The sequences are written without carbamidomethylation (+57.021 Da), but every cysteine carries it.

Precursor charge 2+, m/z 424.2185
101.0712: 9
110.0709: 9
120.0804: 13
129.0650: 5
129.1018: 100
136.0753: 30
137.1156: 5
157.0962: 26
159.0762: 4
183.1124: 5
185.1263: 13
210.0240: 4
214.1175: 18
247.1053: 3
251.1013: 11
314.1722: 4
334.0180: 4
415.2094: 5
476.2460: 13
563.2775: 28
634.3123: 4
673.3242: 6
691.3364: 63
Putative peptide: GVGASGSFR(+10) (near certain, 99%)
PTMs: a heavy SILAC label on R9
Formula: C29[13C]6H56N8[15N]4O12
Error: +0.1 ppm
Bond coverage: 5 of 8
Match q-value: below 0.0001
Stretches of unproven order: G1-V2, G6-F8
Explained peaks: 101.07 = int(GA-CO); 120.08 = imm(F); 129.07 = int(GA); 129.10 = a2; 157.10 = b2; 159.08 = int(AS); 185.13 = y1; 214.12 = b3; 415.21 = parent-H2O++; 476.25 = y4; 563.28 = y5; 634.31 = y6; 673.32 = y7-H2O; 691.34 = y7

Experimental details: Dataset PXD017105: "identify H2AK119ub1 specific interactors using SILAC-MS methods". The sample is from Homo sapiens. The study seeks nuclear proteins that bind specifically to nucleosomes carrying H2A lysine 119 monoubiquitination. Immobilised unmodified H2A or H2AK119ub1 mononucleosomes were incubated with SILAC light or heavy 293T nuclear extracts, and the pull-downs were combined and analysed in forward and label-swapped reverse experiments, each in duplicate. Experimental condition: strain: HEK293T; material: nuclear extract pull-down; extract: mononucleosome pull-down, in-gel digest; bait: H2AK119ub1 mononucleosome and unmodified H2A mononucleosome mixed. Cleavage enzyme: trypsin. Mass spectrometer: Q Exactive. Fragmentation method: HCD.